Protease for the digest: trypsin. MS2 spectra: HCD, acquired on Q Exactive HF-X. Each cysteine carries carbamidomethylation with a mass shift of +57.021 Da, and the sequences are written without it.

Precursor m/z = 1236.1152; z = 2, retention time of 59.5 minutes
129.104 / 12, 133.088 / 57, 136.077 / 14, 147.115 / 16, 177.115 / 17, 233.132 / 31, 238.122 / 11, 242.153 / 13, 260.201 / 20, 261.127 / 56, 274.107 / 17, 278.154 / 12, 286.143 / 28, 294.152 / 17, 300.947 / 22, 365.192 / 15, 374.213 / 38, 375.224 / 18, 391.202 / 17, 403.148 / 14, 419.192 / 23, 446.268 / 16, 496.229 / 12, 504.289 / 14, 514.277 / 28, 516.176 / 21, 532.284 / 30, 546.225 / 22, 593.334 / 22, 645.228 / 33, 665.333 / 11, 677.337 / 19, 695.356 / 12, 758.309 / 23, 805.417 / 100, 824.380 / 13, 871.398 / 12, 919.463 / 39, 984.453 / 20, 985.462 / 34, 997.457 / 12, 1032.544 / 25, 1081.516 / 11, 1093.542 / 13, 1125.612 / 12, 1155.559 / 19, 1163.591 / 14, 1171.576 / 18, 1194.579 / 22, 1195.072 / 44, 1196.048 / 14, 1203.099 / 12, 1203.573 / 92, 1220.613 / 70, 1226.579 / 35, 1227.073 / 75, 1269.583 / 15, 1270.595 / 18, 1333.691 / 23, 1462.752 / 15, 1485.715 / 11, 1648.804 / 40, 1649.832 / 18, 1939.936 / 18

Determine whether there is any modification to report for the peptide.
None.

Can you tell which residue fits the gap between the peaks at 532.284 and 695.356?
Observed 163.072, residue mass 163.063, matched to tyrosine (Y).

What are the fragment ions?
y1-H2O = 129.104, Y immonium = 136.077, y1 = 147.115, int(PY-CO) = 233.132, b3-H2O = 238.122, y2 = 260.201, int(PY) = 261.127, int(PYI) = 374.213, y3 = 375.224, a4 = 391.202, b4 = 419.192, y4 = 446.268, a5 = 504.289, b5-H2O = 514.277, b5 = 532.284, int(PDFAD) = 546.225, y5 = 593.334, int(PYIYQ) = 665.333, b6-H2O = 677.337, b6 = 695.356, y7 = 805.417, y8 = 919.463, y9 = 1032.544, y10 = 1163.591, y11-NH3 = 1203.573, y11 = 1220.613, y12 = 1333.691, y13 = 1462.752, y15 = 1648.804, y17 = 1939.936

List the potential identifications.
GTPYIYQGEEIGMLNPDFADIK, 0.99

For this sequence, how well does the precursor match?
Referenced to the computed m/z of 1236.0936, the error is +17.5 ppm.

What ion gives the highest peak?
m/z 805.417 = y7; the last 7 residues (PDFADIK), charge 1+.

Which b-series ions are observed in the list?
b4, b5 and b6.